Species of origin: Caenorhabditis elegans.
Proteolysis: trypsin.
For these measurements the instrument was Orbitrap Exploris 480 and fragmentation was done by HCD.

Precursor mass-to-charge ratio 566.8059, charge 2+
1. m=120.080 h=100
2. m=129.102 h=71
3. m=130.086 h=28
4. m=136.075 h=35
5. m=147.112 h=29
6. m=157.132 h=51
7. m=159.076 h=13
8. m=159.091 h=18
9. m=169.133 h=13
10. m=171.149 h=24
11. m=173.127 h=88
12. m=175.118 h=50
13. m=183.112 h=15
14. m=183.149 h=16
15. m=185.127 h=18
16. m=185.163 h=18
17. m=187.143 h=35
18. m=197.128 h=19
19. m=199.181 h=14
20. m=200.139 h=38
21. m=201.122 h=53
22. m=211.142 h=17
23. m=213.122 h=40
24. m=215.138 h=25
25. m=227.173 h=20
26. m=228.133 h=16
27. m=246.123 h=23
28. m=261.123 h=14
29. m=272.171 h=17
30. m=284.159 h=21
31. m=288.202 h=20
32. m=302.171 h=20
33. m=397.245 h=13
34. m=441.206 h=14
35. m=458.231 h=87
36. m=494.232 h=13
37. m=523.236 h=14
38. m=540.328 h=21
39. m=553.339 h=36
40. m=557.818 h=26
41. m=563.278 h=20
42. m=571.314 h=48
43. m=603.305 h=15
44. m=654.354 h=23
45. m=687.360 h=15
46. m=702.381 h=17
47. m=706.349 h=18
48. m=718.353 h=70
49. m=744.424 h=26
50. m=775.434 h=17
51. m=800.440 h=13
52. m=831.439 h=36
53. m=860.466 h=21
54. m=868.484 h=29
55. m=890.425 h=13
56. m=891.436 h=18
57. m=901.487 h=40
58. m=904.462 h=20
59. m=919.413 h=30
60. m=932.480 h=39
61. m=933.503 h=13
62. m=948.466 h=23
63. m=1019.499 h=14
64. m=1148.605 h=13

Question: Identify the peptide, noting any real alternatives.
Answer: SLTLM[Oxidation]LPEGR 99%

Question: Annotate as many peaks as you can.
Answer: {"a2": 173.127, "y1": 175.118, "b2-H2O": 183.112, "b2": 201.122, "b3-H2O": 284.159, "b3": 302.171, "b4-H2O": 397.245, "y4-NH3": 441.206, "y4": 458.231, "y5": 571.314, "y6-CH4SO": 654.354, "y6": 718.353, "y7": 831.439, "y8-CH4SO": 868.484, "b8": 901.487, "y8": 932.480}

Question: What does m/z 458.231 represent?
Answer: What appears at m/z 458.231 is y4, namely the last 4 residues (PEGR), charge 1+.